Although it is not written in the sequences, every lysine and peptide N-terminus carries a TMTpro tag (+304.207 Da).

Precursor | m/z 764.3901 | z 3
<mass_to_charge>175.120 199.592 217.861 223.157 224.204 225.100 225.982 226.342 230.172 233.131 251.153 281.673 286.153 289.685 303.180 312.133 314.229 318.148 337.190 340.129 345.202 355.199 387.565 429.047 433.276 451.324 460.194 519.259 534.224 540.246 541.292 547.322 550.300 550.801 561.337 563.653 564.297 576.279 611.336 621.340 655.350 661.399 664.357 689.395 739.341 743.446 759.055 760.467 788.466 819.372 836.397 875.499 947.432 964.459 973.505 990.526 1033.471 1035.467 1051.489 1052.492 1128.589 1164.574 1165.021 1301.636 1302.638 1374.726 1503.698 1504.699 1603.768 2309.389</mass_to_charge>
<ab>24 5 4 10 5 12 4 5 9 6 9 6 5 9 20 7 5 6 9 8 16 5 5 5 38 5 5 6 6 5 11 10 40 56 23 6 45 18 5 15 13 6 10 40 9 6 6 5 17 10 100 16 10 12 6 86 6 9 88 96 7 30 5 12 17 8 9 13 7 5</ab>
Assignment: QQQVSDHISQPYGSEQR (prob. 0.99)
Calculated mass: 2290.1263 Da
Error: +9.7 ppm
Share of listed intensity explained: 72%
Cleavages seen: 15 of 16
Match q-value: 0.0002
Protein match: Interleukin-6 receptor subunit beta (Il6st, Q00560)
Species: Mus musculus
Measured neutral mass: 2290.148 Da
Fragment matches:
175.120 y1
223.157 internal HI-CO
251.153 internal HI
286.153 y2-NH3
303.180 y2
318.148 internal PYG
340.129 internal SDH
433.276 b1
519.259 y4
534.224 internal PYGSE
561.337 b2
564.297 b7 2+
576.279 y5
655.350 b9-H2O 2+
661.399 a3
664.357 b9 2+
689.395 b3
739.341 y6
760.467 a4
788.466 b4
819.372 y7-NH3
836.397 y7
875.499 b5
947.432 y8-NH3
964.459 y8
973.505 b6-NH3
990.526 b6
1033.471 y9-H2O
1051.489 y9
1052.492 y9 iso1
1164.574 y10
1301.636 y11
1302.638 y11 iso1
1503.698 y13
1504.699 y13 iso1

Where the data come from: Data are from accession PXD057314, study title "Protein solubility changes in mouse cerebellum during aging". Sample source (organism): Mus musculus. Experimental condition: run type: fraction series; material: cerebellum; fraction: 42. Proteins were proteolysed with trypsin. Acquisition: HCD on Orbitrap Exploris 480.